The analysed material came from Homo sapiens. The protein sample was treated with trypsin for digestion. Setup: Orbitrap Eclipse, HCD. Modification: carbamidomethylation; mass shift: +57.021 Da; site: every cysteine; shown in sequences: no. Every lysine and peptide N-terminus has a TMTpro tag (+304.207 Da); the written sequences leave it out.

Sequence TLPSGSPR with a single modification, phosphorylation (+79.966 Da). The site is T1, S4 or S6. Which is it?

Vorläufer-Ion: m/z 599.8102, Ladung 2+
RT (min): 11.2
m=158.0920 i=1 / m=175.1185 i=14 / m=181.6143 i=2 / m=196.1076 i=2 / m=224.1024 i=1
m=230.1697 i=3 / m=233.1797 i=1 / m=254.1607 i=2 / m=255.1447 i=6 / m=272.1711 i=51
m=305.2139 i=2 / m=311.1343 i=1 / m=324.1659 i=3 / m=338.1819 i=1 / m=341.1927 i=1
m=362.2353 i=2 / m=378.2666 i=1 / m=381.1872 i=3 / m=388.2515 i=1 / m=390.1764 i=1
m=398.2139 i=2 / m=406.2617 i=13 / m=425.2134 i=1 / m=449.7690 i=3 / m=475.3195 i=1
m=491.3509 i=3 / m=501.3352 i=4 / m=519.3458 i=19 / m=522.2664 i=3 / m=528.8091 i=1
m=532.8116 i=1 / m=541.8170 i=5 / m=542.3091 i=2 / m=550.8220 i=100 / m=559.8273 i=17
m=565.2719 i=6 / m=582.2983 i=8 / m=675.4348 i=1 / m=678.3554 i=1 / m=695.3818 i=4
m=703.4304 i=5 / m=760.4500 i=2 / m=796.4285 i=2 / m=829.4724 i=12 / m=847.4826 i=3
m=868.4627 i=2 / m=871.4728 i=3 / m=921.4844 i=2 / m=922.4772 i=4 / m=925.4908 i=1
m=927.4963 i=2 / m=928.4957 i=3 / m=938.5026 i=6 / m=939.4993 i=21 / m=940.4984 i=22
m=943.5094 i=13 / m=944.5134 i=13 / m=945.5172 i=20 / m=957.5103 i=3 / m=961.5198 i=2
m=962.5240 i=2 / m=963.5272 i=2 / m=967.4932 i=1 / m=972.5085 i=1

The site of modification is S6; the peptide is TLPSGS(+79.97)PR. S6 fits b4 at 703.4304 and b5 at 760.4500; the alternative, S4, fails to. The assignment to S6 agrees with b1 at 406.2617, b2 at 519.3458 and b4 at 703.4304, while the assignment to T1 does not.

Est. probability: 99%
Peak assignments: y1-NH3 = 158.0920, y1 = 175.1185, y2-H2O = 254.1607, y2-NH3 = 255.1447, y2 = 272.1711, cleaved tag = 305.2139, y3-H3PO4 = 341.1927, a1 = 378.2666, y4-H3PO4 = 398.2139, b1 = 406.2617, a2 = 491.3509, b2-H2O = 501.3352, b2 = 519.3458, parent-H3PO4^2 = 550.8220, y6-H3PO4 = 582.2983, a4 = 675.4348, y7-H3PO4 = 695.3818, b4 = 703.4304, b5 = 760.4500, b6-H3PO4 = 829.4724